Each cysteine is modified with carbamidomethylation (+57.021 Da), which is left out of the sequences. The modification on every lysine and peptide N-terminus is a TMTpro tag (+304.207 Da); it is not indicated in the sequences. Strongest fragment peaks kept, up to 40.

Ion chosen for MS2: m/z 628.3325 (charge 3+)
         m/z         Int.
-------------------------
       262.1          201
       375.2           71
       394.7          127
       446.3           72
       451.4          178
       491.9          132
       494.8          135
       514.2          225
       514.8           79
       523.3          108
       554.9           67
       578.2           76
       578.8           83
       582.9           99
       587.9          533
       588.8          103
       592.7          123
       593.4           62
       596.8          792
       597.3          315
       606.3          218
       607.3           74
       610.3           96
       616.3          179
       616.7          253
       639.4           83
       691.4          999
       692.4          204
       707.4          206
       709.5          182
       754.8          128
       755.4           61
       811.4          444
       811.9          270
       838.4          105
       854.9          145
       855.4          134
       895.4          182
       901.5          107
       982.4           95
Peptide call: WSIPLSGMTCAISR (prob. 0.99)
Calculated monoisotopic mass: 1881.9766 Da
Precursor mass error: -0.5 ppm
Share of listed intensity explained: 71%
Bond coverage: 12 of 13
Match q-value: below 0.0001
Protein: Pyrrolo-quinoline quinone repeat domain-containing protein (KY5_3345c, A0A291QA52)
Taxon: Streptomyces formicae
Observed mass: 1881.976 Da
Matched peaks: y2 262.1, y3 375.2, b4²⁺ 394.7, y4 446.3, b5²⁺ 451.4, y9²⁺ 491.9, b7-H2O²⁺ 514.2, b7²⁺ 523.3, b2 578.2, y11-H2O²⁺ 587.9, y11²⁺ 596.8, y5 606.3, y5 M+1 607.3, b9²⁺ 639.4, b3 691.4, b3 M+1 692.4, y6 707.4, b11²⁺ 754.8, b12²⁺ 811.4, y7 838.4, b13²⁺ 854.9, y8 895.4, b5 901.5, y9 982.4

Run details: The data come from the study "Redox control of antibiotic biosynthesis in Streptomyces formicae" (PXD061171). The sample under study is from Streptomyces formicae. Recorded for this sample: material: whole-cell biomass; medium: SFM agar; time: 5 days growth. The digesting enzyme was trypsin. Spectra were acquired by CID fragmentation; the instrument was Orbitrap Eclipse. Low-resolution MS/MS; allow 0.5 m/z on fragment masses.